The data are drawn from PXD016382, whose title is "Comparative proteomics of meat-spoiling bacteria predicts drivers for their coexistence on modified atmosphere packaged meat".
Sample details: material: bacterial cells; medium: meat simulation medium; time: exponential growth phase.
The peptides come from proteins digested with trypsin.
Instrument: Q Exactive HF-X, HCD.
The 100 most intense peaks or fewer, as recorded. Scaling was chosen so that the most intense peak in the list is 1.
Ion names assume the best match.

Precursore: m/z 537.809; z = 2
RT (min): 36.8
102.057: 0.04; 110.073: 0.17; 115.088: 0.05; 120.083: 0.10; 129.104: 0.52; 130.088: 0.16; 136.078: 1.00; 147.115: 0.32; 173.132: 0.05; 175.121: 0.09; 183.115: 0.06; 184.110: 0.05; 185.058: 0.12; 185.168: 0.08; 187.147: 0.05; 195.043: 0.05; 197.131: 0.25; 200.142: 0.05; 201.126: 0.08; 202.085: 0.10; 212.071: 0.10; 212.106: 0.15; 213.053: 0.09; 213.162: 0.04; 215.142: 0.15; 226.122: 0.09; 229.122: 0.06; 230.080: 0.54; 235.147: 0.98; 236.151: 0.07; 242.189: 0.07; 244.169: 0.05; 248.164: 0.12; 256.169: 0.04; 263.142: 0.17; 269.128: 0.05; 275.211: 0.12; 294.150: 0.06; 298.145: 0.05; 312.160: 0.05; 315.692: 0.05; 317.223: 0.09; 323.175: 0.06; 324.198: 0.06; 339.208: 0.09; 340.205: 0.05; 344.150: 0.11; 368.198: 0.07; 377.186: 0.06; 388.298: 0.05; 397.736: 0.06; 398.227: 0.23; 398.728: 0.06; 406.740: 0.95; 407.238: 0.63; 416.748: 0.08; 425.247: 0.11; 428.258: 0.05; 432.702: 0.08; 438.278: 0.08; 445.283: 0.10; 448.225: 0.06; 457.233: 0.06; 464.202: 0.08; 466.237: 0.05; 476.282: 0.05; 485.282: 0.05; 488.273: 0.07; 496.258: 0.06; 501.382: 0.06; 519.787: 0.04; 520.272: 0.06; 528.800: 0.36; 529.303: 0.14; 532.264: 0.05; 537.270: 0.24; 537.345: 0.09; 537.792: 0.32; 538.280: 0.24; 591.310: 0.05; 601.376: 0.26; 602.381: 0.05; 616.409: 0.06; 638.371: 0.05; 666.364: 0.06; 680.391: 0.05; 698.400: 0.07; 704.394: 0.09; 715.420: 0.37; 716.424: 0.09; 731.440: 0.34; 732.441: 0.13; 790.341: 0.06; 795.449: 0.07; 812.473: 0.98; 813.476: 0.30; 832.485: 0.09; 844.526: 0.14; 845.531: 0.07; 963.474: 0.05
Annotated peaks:
147.115 → y1
317.223 → y3
445.283 → y4
601.376 → y6
715.420 → y7
812.473 → y8
406.740 → y8++
488.273 → y9++
263.142 → b2
129.104 → y1-H2O
130.088 → y1-NH3
242.189 → y2-H2O
428.258 → y4-NH3
698.400 → y7-NH3
795.449 → y8-NH3
398.227 → y8-NH3++
235.147 → a2
528.800 → precursor-H2O++
184.110 → internal PN-CO
212.106 → internal PN
269.128 → internal PNG
368.198 → internal PNGV
496.258 → internal PNGVQ
136.078 → imm. Y
236.151 → a2 iso1
398.728 → y8-NH3++ iso1
529.303 → precursor-H2O++ iso1
602.381 → y6 iso1
716.424 → y7 iso1
813.476 → y8 iso1
Suggested sequence: VYPNGVQGLK 99%
Formula: C49H79N13O14 | Cleavages seen: 7 of 9 | Protein: Phosphonate ABC transporter ATP-binding protein (phnC, A0AAW9JV11) | Protein positions: 20-29 | Measured neutral mass: 1073.603 Da | Residues whose order the peaks leave open: G5-V6, G8-L9